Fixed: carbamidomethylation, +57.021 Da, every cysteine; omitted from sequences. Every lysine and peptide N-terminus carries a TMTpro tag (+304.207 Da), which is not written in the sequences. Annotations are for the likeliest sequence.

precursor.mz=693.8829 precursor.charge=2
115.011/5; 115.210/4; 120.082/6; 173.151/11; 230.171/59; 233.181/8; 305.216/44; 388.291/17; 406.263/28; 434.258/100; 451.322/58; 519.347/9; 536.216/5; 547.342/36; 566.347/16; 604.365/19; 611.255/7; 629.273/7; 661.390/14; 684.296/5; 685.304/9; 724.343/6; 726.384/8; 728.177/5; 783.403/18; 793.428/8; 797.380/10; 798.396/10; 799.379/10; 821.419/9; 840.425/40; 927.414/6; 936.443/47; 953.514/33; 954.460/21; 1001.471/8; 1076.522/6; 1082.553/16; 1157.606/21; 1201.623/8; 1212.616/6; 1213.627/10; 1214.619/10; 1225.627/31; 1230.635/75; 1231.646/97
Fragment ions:
451.322 → y1+
566.347 → y2+
726.384 → y3+
783.403 → y4+
840.425 → y5+
953.514 → y6+
434.258 → b1+
547.342 → b2+
604.365 → b3+
661.390 → b4+
821.419 → b5+
936.443 → b6+
406.263 → a1+
519.347 → a2+
793.428 → a5+
305.216 → whole tag
Rank 1: ELGGCDK
Reliability: very strong
Also possible: none
Modifications: only the fixed ones | Chemical formula: C46[13C]14H101N11[15N]4O19S | Intensity explained: 49% | Bonds covered: 6 of 6 | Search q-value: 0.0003 | Protein match: Adenylate kinase isoenzyme 5 (Ak5, Q920P5) | Taxon: Mus musculus | Neutral mass: 1385.751 Da

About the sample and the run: Sample species: Mus musculus. Recorded for this sample: material: medial prefrontal cortex. enzyme=trypsin. Instrument | Orbitrap Fusion Lumos.